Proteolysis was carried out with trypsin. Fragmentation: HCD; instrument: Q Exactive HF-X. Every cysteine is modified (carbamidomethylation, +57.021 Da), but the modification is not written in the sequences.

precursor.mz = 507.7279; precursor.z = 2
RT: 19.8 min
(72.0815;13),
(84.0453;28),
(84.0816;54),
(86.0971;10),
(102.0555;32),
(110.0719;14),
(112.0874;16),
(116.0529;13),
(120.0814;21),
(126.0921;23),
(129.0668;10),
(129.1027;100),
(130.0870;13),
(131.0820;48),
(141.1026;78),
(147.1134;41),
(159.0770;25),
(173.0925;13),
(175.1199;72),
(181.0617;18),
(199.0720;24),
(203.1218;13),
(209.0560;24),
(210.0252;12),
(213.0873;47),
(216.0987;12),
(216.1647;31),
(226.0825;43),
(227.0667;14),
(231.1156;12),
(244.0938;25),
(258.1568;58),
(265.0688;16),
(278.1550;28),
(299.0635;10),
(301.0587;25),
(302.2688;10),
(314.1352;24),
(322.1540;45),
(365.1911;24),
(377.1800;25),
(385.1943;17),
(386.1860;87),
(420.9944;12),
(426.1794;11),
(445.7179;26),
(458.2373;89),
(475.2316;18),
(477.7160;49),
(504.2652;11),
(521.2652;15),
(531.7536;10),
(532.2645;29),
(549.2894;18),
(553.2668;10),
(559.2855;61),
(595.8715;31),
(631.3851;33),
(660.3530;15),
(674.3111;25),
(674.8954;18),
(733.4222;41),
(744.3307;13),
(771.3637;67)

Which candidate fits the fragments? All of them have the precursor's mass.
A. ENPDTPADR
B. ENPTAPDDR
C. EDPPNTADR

ENPDTPADR, labeled A. b and y ions matched: 7 for A, 5 for B and 1 for C.

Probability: 99%
Fragment matches: 84.0453 is imm E-H2O, 102.0555 is a1, 112.0874 is imm R-NH3, 175.1199 is y1, 216.0987 is a2, 226.0825 is b2-H2O, 227.0667 is b2-NH3, 244.0938 is b2, 314.1352 is internal PDT, 377.1800 is y7-H2O++, 386.1860 is y7++, 458.2373 is y4, 559.2855 is y5, 674.3111 is y6, 771.3637 is y7